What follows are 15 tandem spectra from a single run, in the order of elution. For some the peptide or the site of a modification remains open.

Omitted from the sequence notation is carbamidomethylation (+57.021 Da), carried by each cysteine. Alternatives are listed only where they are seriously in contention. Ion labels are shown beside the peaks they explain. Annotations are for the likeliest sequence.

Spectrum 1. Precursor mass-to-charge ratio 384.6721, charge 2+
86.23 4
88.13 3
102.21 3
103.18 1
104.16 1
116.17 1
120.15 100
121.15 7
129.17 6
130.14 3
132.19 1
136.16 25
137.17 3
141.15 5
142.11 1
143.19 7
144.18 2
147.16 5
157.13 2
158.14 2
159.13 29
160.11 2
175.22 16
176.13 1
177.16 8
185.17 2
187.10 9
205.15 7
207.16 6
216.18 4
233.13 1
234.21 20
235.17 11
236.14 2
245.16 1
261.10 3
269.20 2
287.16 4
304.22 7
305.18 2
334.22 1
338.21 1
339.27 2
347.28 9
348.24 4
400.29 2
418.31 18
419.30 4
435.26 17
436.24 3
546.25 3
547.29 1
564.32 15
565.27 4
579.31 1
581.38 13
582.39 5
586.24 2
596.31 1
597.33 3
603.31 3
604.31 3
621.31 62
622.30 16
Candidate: unknown

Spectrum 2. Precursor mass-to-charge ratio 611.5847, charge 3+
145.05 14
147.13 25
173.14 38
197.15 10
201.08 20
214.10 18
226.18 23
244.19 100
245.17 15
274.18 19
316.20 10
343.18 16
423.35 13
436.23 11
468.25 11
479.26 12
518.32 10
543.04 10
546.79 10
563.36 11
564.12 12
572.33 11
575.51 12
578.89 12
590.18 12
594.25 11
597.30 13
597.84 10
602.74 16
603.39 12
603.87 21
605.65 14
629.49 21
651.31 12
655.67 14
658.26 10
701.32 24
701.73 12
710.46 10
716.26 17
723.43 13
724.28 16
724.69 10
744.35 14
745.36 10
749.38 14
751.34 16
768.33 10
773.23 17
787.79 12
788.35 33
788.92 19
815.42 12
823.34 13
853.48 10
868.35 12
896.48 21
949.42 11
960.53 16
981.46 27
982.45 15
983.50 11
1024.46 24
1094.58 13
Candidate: none found

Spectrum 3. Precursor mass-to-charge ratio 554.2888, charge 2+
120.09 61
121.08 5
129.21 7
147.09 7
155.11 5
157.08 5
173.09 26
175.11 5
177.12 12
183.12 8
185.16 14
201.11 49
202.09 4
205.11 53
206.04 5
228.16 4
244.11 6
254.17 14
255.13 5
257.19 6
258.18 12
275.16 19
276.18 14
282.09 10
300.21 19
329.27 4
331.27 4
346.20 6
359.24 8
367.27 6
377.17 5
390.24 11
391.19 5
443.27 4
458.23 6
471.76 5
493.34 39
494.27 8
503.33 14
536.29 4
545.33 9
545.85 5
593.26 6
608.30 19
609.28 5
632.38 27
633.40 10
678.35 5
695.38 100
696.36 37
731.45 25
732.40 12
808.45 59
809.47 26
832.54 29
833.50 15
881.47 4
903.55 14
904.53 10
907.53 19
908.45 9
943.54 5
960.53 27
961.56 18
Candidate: no peptide assigned

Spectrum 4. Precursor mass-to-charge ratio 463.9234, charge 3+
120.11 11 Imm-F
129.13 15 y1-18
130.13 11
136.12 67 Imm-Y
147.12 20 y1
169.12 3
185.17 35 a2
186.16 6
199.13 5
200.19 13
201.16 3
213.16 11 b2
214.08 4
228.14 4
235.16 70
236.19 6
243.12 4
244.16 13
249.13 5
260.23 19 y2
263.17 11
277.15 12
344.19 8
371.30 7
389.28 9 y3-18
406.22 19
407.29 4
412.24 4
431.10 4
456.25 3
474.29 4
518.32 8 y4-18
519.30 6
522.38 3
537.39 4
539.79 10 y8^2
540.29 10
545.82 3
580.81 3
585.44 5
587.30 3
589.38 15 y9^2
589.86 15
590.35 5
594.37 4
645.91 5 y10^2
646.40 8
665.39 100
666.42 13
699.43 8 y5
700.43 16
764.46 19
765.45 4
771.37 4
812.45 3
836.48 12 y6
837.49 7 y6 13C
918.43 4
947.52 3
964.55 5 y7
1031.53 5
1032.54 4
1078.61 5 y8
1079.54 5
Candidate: VLVNQHYEFLK (90%)
Monoisotopic mass: 1388.7452 Da
Order not fixed by the main ion series: Y7-F9

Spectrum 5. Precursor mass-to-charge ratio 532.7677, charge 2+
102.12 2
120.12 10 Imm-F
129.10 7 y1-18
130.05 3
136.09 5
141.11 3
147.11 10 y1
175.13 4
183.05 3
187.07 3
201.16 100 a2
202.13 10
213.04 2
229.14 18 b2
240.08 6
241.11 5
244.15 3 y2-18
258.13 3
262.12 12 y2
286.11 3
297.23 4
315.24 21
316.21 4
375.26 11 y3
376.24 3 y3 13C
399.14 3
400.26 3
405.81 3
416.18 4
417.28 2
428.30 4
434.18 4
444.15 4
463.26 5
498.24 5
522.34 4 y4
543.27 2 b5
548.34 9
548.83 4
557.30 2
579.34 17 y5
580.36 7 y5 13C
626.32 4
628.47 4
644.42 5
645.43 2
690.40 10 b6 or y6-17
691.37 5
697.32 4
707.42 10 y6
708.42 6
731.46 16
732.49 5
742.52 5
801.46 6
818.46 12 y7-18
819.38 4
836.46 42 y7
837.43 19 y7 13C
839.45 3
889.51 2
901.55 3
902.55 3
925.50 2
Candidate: DIEQGFLDK (99%)
Monoisotopic mass: 1063.5186 Da
Order not fixed by the main ion series: D1-I2

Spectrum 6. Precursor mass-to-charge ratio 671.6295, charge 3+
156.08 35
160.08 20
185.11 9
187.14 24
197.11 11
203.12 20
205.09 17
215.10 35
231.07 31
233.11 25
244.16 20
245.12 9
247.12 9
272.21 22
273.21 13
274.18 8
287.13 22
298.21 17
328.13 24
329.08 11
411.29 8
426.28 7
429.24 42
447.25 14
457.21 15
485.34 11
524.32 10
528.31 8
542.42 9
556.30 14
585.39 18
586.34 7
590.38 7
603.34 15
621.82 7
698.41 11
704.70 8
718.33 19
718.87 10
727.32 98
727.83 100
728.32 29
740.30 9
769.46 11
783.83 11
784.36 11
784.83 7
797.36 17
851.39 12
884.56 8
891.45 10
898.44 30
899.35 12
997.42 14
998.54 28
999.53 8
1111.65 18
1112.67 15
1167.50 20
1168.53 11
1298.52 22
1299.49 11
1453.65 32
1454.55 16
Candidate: none found

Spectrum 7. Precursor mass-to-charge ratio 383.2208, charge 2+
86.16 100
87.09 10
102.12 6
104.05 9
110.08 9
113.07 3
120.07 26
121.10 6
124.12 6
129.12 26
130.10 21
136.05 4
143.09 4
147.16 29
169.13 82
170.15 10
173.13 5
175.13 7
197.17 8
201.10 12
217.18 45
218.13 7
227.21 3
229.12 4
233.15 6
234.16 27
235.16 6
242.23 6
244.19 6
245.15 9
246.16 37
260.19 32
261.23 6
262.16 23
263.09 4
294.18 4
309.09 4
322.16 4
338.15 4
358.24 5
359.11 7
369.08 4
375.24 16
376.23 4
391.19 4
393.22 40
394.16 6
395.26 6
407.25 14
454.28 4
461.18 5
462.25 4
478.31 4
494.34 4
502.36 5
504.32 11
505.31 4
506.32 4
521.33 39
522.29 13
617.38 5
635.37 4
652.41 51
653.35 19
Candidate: no confident match

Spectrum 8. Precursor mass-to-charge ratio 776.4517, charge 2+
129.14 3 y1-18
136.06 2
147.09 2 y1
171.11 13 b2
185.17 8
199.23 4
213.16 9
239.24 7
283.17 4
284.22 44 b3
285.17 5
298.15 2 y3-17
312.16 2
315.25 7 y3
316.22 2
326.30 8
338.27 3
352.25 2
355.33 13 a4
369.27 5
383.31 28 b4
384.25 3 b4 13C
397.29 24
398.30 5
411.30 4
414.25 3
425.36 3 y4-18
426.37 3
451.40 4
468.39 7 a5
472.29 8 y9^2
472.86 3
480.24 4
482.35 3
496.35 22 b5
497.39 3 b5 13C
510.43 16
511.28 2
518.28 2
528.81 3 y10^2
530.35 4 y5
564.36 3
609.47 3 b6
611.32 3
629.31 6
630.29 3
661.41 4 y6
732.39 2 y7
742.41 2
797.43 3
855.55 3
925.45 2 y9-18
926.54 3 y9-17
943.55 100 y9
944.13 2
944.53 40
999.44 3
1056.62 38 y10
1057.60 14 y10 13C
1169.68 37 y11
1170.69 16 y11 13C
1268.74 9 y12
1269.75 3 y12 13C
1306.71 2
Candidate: VALVILPNAMSQPAK (99%)
Monoisotopic mass: 1550.8854 Da
Order not fixed by the main ion series: V1-A2, P7-N8, S11-Q12, P13-A14

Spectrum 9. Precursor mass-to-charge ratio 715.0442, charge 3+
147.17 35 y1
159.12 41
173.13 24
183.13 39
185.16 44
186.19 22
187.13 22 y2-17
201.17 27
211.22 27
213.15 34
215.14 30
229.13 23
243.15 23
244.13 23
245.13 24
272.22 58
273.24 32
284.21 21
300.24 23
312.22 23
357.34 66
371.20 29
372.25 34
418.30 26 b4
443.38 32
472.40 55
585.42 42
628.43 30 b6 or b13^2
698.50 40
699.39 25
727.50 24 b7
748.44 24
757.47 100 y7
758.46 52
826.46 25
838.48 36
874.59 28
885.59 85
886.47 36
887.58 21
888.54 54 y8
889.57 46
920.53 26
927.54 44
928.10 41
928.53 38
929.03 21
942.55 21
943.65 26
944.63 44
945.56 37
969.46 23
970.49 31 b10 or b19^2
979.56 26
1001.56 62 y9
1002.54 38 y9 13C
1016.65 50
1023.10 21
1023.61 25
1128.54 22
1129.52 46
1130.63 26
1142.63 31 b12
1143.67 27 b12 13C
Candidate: KSAMPIVGGETAIMPDVIEGK (98%)
Monoisotopic mass: 2142.1065 Da
Order not fixed by the main ion series: K1-M4, P5-V7, G8-A12, P15-G20

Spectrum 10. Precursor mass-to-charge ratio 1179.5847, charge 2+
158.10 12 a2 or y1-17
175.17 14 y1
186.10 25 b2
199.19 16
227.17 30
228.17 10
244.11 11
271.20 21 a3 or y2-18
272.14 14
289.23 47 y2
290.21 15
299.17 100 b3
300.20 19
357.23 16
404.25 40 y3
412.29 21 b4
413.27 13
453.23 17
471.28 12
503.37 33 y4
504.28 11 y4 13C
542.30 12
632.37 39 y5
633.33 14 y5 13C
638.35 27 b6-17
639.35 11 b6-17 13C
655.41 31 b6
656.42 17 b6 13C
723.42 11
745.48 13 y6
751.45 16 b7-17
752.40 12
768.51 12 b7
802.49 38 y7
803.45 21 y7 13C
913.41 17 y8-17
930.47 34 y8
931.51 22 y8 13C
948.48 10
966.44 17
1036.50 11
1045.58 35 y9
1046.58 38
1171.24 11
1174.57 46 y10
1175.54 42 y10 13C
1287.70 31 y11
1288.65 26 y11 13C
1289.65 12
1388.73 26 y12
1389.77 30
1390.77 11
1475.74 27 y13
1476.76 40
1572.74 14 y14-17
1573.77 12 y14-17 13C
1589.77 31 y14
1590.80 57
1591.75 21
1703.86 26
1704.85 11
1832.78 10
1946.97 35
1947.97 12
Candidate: NALINELNSTLEDQGLEVDNR at M+1 (90%)
Monoisotopic mass: 2356.1506 Da
Order not fixed by the main ion series: N1-A2, N5-E6

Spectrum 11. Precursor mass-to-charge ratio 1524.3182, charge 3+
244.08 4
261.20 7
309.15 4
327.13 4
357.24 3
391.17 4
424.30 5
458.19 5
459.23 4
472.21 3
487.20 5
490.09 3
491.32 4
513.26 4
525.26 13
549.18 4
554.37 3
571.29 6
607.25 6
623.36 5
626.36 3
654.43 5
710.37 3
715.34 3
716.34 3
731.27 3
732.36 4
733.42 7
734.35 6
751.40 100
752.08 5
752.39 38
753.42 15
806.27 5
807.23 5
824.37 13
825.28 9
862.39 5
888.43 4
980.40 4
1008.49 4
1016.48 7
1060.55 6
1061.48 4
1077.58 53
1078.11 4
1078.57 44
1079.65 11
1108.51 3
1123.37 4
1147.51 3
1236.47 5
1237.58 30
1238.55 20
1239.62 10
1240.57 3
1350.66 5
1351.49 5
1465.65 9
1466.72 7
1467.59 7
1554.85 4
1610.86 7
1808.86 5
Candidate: not identified

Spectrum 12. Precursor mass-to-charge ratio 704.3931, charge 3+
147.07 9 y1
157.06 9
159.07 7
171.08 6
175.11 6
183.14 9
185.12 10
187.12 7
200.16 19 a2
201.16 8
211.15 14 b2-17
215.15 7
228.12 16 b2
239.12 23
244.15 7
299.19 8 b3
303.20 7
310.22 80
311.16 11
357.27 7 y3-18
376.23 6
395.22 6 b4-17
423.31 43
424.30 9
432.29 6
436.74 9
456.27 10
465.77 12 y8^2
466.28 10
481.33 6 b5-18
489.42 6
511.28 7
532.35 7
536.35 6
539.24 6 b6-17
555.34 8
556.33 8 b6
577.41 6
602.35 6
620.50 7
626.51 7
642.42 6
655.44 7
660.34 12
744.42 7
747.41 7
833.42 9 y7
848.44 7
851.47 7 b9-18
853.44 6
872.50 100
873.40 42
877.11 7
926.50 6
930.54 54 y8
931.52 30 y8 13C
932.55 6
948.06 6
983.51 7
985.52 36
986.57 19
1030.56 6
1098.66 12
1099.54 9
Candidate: NLALSGIISVNVPSEEIVEK (90%)
Monoisotopic mass: 2110.1522 Da
Order not fixed by the main ion series: N1-L2, L4-G6, I7-V12, S14-E19

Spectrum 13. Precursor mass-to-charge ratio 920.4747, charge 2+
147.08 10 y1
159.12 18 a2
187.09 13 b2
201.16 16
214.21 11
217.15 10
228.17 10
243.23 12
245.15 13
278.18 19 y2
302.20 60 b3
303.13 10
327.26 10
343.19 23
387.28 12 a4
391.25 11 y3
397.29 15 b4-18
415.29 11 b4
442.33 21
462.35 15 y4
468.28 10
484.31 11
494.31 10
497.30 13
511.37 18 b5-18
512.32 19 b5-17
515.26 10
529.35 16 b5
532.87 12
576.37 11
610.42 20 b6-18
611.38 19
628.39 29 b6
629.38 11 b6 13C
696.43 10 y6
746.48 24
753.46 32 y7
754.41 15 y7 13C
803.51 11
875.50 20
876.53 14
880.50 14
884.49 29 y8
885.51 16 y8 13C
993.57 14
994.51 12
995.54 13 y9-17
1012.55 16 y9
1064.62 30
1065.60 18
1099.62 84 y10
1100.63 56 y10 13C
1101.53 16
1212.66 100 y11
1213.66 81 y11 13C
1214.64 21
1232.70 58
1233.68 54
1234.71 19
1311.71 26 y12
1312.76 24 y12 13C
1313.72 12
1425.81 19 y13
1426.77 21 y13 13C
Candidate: SVDLNVLSQMGSFAIMK (99%)
Monoisotopic mass: 1838.9270 Da
Order not fixed by the main ion series: S1-V2, S12-F13

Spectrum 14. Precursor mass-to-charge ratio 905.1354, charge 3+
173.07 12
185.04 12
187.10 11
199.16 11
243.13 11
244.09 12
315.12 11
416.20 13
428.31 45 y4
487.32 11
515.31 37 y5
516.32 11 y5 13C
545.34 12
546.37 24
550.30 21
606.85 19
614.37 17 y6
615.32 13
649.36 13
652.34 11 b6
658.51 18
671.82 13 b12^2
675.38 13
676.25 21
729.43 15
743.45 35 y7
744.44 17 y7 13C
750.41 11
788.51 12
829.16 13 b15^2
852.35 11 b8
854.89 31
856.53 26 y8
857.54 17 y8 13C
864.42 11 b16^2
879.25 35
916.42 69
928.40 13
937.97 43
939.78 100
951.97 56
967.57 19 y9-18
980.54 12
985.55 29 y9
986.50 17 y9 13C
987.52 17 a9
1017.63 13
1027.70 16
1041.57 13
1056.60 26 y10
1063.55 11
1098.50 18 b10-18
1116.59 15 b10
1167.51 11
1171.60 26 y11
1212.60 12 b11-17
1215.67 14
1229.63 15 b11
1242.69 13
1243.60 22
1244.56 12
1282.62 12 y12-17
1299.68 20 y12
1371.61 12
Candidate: NPNPQTLSYTLIAQDAEIEVSPGVR at M+1 (90%)
Monoisotopic mass: 2711.3766 Da
Order not fixed by the main ion series: N1-T6, L7-S8, Y9-T10, P22-R25

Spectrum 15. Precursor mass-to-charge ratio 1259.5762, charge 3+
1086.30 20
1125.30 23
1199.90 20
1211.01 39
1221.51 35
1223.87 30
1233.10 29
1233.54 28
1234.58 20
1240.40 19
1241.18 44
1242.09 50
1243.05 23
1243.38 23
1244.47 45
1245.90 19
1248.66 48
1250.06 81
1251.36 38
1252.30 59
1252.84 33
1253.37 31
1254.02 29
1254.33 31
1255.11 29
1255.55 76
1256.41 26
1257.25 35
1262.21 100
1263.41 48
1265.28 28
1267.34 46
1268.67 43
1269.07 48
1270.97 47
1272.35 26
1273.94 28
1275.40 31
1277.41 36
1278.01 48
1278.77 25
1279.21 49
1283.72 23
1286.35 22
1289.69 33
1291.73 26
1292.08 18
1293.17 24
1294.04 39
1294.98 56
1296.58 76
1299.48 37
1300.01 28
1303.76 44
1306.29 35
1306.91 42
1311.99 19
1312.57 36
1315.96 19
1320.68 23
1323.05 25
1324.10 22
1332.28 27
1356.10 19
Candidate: unidentified

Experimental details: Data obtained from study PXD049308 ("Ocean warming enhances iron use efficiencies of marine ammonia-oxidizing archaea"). Taxonomy: Nitrosopumilus maritimus SCM1. The sample: strain: SCM1; material: whole cells; medium: trace metal clean medium with 1 mM ammonia. Protease used: trypsin. The spectra were recorded on Orbitrap Fusion. MS2 resolution: low (0.5 m/z tolerance).